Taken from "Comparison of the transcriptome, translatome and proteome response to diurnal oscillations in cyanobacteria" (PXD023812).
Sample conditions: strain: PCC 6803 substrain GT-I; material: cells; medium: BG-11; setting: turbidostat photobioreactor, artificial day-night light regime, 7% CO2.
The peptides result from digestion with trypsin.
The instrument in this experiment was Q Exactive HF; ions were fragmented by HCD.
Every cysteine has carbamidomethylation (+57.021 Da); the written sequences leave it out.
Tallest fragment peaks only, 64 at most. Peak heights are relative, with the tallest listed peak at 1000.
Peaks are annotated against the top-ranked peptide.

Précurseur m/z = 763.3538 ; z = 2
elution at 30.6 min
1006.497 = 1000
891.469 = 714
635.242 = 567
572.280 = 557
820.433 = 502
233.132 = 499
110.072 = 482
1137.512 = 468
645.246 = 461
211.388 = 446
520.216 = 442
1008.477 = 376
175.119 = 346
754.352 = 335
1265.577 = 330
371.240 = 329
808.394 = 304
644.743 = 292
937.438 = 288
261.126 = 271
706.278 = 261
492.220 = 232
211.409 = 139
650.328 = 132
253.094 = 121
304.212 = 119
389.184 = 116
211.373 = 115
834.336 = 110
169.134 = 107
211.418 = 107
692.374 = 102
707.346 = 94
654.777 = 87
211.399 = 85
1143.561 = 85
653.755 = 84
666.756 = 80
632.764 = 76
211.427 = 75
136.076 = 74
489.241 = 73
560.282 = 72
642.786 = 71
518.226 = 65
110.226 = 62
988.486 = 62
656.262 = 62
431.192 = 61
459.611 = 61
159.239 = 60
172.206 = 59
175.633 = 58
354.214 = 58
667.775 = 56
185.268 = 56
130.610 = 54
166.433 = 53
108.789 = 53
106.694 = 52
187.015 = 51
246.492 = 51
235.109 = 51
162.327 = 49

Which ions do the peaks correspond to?
175.119 = y1 +R | 489.241 = y4 +AQD | 560.282 = y5 +A | 707.346 = y6 +F | 808.394 = y7 +T | 937.438 = y8 +E | 1008.477 = y9 +A | 1137.512 = y10 +E | 1265.577 = y11 +Q | 261.126 = b2 +M(ox)I | 389.184 = b3 +Q | 518.226 = b4 +E | 233.132 = a2 | 754.352 = p-H2O++

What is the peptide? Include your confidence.
  M(ox)IQEAETFAAQDR: firm, 99%